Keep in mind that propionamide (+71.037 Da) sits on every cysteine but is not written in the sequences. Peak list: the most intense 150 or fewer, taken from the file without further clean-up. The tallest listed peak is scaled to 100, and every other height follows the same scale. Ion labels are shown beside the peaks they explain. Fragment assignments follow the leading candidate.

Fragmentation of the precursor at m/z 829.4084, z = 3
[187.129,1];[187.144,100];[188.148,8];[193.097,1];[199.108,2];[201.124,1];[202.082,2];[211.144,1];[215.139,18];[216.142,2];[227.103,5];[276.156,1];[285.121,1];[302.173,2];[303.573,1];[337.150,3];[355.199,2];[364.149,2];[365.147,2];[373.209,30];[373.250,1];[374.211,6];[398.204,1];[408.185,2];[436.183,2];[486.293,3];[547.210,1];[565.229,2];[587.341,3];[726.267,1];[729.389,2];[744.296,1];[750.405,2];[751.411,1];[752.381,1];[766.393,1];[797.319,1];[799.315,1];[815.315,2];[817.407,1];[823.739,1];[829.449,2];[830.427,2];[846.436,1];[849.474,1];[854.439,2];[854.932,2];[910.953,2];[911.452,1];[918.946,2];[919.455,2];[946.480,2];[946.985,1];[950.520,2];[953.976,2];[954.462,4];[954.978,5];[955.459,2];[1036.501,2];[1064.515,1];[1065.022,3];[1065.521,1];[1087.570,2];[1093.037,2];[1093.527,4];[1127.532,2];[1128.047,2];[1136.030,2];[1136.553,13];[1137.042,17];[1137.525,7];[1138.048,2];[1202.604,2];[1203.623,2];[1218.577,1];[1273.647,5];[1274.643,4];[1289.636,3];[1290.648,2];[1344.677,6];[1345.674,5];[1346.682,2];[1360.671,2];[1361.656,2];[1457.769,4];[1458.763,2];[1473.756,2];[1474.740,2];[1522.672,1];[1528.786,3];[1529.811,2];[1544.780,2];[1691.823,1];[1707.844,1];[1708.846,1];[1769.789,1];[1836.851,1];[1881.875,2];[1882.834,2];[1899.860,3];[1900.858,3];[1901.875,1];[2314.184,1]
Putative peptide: none found

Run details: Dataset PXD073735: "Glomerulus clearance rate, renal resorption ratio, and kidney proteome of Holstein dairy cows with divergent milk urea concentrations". Source species: Bos taurus. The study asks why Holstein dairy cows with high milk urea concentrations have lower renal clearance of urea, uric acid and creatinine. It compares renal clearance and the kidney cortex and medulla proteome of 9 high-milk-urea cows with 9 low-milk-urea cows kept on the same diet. Conditions of this sample: strain: German Holstein; material: kidney cortex and medulla; medium: total mixed ration, 15% crude protein. Digestion of the proteins employed trypsin. These spectra were measured on Q Exactive HF.